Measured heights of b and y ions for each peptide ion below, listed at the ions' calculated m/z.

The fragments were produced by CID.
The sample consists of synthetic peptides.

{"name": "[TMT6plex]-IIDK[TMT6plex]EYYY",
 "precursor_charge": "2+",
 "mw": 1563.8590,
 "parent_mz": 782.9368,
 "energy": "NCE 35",
 "peakList": [[343.254,17,"b1"],[345.145,1,"y2"],[456.338,7,"b2"],[464.815,8,"b4++"],[529.337,33,"b5++"],[571.365,66,"b3"],[610.868,46,"b6++"],[611.813,42,"y7++"],[692.400,100,"b7++"],[928.623,2,"b4"],[994.508,58,"y5"],[1057.666,3,"b5"],[1109.535,11,"y6"],[1220.729,2,"b6"],[1222.619,20,"y7"]]}

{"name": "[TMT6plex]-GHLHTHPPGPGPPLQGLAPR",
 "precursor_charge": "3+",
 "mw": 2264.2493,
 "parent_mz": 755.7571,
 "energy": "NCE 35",
 "peakList": [[424.251,2,"b2"],[456.754,3,"b6++"],[474.785,2,"y9++"],[505.280,2,"b7++"],[513.314,1,"y5"],[537.335,3,"b3"],[551.822,1,"y11++"],[580.333,1,"y12++"],[582.317,3,"b9++"],[628.859,4,"y13++"],[659.354,2,"b11++"],[674.394,5,"b4"],[677.385,100,"y14++"],[745.915,2,"y15++"],[775.441,3,"b5"],[796.439,1,"y16++"],[851.510,2,"y8"],[864.968,2,"y17++"],[876.978,1,"b15++"],[912.500,24,"b6"],[948.562,3,"y9"],[962.031,1,"b17++"],[997.550,2,"b18++"],[1009.553,3,"b7"],[1102.637,3,"y11"],[1159.658,1,"y12"],[1256.711,4,"y13"],[1353.764,5,"y14"]]}

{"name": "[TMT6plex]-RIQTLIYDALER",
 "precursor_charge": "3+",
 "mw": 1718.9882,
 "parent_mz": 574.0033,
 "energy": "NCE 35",
 "peakList": [[175.119,8,"y1"],[314.211,3,"b3++"],[364.734,5,"b4++"],[417.246,1,"y3"],[421.276,12,"b5++"],[477.819,13,"b6++"],[488.283,42,"y4"],[496.774,1,"y8++"],[499.355,1,"b2"],[547.298,1,"y9++"],[559.350,26,"b7++"],[603.310,8,"y5"],[616.864,100,"b8++"],[652.382,32,"b9++"],[667.869,3,"y11++"],[708.924,18,"b10++"],[766.373,15,"y6"],[773.446,50,"b11++"],[841.546,3,"b5"],[879.457,6,"y7"],[954.630,3,"b6"],[992.541,3,"y8"]]}

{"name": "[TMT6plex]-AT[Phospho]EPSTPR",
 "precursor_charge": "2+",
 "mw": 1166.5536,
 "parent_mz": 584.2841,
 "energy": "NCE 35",
 "peakList": [[175.119,3,"y1"],[230.629,8,"y4++"],[272.172,15,"y2"],[301.207,6,"b1"],[373.219,4,"y3"],[460.251,3,"y4"],[482.221,21,"b2"],[557.304,100,"y5"],[611.264,26,"b3"],[686.347,94,"y6"],[795.349,1,"b5"],[896.396,3,"b6"],[993.449,2,"b7"]]}

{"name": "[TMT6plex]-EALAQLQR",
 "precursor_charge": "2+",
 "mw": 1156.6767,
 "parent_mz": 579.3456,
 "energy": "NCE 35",
 "peakList": [[175.119,10,"y1"],[303.178,4,"y2"],[359.213,31,"b1"],[416.262,6,"y3"],[430.250,28,"b2"],[543.334,57,"b3"],[544.320,11,"y4"],[614.371,49,"b4"],[615.357,29,"y5"],[728.441,31,"y6"],[742.430,100,"b5"],[799.478,74,"y7"],[855.514,49,"b6"],[983.572,39,"b7"]]}

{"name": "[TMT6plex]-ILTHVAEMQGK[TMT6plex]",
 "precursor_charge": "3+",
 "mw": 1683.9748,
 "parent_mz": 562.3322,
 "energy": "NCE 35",
 "peakList": [[281.182,2,"y3++"],[343.254,1,"b1"],[347.726,31,"b4++"],[376.276,20,"y1"],[397.260,30,"b5++"],[411.223,1,"y5++"],[432.779,26,"b6++"],[433.297,100,"y2"],[446.742,2,"y6++"],[456.338,3,"b2"],[497.300,98,"b7++"],[655.360,13,"b10++"],[692.396,26,"y4"],[694.445,21,"b4"],[793.513,10,"b5"],[821.439,15,"y5"],[864.550,3,"b6"],[892.476,16,"y6"],[993.593,3,"b7"]]}

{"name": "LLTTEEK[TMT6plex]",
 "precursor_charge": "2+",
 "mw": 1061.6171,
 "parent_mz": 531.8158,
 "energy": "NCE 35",
 "peakList": [[227.175,18,"b2"],[328.223,15,"b3"],[368.208,3,"y4++"],[376.276,75,"y1"],[418.732,63,"y5++"],[429.271,6,"b4"],[475.274,15,"y6++"],[505.318,100,"y2"],[558.313,29,"b5"],[634.361,46,"y3"],[687.356,18,"b6"],[735.409,41,"y4"],[836.456,61,"y5"]]}